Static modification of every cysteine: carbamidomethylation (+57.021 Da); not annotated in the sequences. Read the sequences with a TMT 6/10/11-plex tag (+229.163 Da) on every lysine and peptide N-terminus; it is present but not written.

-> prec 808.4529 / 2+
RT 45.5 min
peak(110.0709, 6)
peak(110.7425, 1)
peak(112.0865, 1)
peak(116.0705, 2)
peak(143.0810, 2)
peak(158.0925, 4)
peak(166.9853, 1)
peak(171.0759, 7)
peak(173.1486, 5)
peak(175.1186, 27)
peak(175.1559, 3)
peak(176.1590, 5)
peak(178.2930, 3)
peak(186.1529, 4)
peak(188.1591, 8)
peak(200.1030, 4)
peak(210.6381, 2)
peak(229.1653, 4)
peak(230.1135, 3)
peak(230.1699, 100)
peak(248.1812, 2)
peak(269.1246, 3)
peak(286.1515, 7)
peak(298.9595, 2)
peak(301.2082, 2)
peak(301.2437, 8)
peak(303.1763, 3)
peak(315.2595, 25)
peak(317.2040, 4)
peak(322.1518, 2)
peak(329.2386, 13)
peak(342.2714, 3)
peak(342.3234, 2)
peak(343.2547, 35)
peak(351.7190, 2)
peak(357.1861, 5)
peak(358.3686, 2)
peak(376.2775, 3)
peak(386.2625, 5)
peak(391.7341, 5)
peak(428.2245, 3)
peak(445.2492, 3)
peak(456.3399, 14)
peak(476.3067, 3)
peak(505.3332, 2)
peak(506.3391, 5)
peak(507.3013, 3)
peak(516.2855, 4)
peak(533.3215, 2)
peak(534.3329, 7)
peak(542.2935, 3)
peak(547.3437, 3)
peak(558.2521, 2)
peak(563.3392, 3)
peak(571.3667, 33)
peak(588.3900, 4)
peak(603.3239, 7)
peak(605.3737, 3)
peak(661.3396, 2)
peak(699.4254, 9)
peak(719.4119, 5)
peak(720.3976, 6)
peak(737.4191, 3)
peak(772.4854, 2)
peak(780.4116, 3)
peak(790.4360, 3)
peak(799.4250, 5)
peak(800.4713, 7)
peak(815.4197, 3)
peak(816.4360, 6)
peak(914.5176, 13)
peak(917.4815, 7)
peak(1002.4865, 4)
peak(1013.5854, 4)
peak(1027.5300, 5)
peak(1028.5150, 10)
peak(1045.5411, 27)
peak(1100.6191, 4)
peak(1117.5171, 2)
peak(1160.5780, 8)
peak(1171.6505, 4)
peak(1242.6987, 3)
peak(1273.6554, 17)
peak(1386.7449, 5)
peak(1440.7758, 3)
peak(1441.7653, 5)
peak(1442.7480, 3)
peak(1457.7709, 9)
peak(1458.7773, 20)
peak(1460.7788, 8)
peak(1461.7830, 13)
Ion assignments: {"y1": 175.12, "y2": 303.18, "y4": 445.25, "y5": 516.29, "y6": 603.32, "y8": 816.44, "y9": 917.48, "y10": 1045.54, "y11": 1160.58, "y12": 1273.66, "b1": 343.25, "b2": 456.34, "b3": 571.37, "b4": 699.43, "b5": 800.47, "b6": 914.52, "b7": 1013.59, "b8": 1100.62, "b9": 1171.65, "b10": 1242.70, "y1-NH3": 158.09, "y2-NH3": 286.15, "y3-NH3": 357.19, "y4-NH3": 428.22, "y10-H2O": 1027.53, "y10-NH3": 1028.52, "a1": 315.26, "int AA": 143.08, "int AQ": 200.10, "int QT": 230.11, "Imm-R-NH3": 112.09, "intact tag": 230.17}
Best match: ILDQTNVSAAAQR
Posterior probability: 99%
Calculated monoisotopic mass: 1614.8892 Da | Bond coverage: 12 of 12

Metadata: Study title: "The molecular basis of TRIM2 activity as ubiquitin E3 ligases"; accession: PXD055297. Species in the dataset: Homo sapiens and Mus musculus. Conditions of this sample: method: TMT isobaric labelling, high pH reversed-phase fractionation, nanoLC-MS/MS DDA; fraction: fraction 11. Protein cleavage by trypsin. Fragmentation by HCD.